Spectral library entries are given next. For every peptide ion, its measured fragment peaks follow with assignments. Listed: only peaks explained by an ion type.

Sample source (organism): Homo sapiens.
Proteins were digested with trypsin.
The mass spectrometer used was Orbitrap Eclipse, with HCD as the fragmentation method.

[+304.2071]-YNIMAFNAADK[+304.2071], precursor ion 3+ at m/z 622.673
695.404 (999) "b3"
582.320 (788) "b2"
451.320 (556) "y1"
120.080 (489) "imm. F"
566.347 (448) "y2"
826.445 (426) "b4"
897.481 (415) "b5"
637.383 (352) "y3"
667.409 (210) "a3"
305.214 (180) "whole tag"
136.075 (166) "imm. Y"
468.277 (157) "b1"
262.118 (135) "internal-FN"
708.420 (130) "y4"
333.155 (79) "internal-AFN"
186.087 (77) "internal-NA"
798.450 (69) "a4"
822.463 (64) "y5"
158.092 (63) "internal-NA-28"
554.325 (61) "a2"
440.283 (49) "a1"
1044.548 (45) "b6"
433.309 (39) "y1-18"
Match probability: 99%

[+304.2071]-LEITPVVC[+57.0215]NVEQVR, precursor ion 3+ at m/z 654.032
547.339 (999) "b2"
761.470 (873) "b4"
904.426 (794) "y7"
1003.494 (743) "y8"
660.423 (669) "b3"
743.460 (465) "b4-18"
169.133 (381) "internal-PV-28"
744.397 (364) "y6"
1199.614 (349) "y10"
197.128 (347) "internal-PV"
531.287 (303) "y4"
418.297 (279) "b1"
957.590 (225) "b6"
630.355 (200) "y5"
175.118 (192) "y1"
402.245 (171) "y3"
1102.562 (153) "y9"
243.133 (141) "internal-EI"
275.080 (106) "internal-C[+57.0215]N"
215.138 (100) "internal-IT"
374.148 (98) "internal-VC[+57.0215]N"
632.428 (95) "a3"
887.401 (94) "y7-17"
305.213 (86) "whole tag"
274.186 (77) "y2"
390.302 (73) "a1"
296.196 (67) "internal-PVV"
1056.658 (63) "b7"
519.345 (60) "a2"
600.312 (58) "y10^2"
727.371 (58) "y6-17"
733.475 (57) "a4"
986.468 (53) "y8-17"
260.106 (52) "internal-VC[+57.0215]"
929.595 (44) "a6"
Match probability: 99%

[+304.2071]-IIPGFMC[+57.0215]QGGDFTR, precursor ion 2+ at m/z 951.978
418.297 (999) "b1"
390.302 (540) "a1"
423.233 (436) "y3"
305.213 (405) "whole tag"
531.381 (316) "b2"
1372.572 (248) "y12"
175.118 (198) "y1"
302.149 (141) "internal-PGF"
433.189 (75) "internal-PGFM"
503.386 (69) "a2"
1356.550 (66) "y12-17+i"
120.080 (64) "imm. F"
259.139 (58) "y2-17"
652.303 (57) "y6"
1485.657 (55) "y13"
158.092 (55) "y1-17"
155.081 (47) "internal-PG"
593.219 (46) "internal-PGFMC[+57.0215]"
1355.553 (44) "y12-17"
780.360 (43) "y7"
289.095 (41) "internal-C[+57.0215]Q"
276.165 (39) "y2"
521.233 (36) "y4-17"
221.127 (35) "internal-FT-28"
1275.518 (32) "y11"
406.207 (31) "y3-17"
721.277 (31) "internal-PGFMC[+57.0215]Q"
292.077 (31) "internal-MC[+57.0215]"
685.454 (31) "b4"
940.391 (30) "y8"
832.521 (28) "b5"
249.122 (28) "internal-FT"
358.134 (27) "internal-QGGD"
Match probability: 99%